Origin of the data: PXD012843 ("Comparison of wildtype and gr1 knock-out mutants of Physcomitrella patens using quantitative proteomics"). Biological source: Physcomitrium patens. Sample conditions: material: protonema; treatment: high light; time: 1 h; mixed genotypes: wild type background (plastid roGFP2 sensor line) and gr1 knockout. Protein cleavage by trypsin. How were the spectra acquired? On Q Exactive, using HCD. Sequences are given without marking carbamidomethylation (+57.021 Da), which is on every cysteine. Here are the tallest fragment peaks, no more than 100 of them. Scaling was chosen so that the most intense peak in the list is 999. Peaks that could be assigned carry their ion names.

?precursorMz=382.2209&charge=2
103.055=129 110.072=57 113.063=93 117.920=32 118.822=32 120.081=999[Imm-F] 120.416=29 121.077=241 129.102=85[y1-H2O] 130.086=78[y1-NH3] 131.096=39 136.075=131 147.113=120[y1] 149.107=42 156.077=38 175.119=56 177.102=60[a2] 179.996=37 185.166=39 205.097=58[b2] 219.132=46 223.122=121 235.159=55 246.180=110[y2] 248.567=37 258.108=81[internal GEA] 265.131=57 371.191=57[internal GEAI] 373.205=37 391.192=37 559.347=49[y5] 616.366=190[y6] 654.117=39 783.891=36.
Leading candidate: FGEAIVK - probable
Mods: none | Chemical formula: C36H58N8O10 | Monoisotopic mass: 762.4276 Da | Mass error: -0.4 ppm | Protein match: fumarate hydratase (LOC112276185, A9S5C6) | Species: Physcomitrium patens | Order taken from the database: E3-I5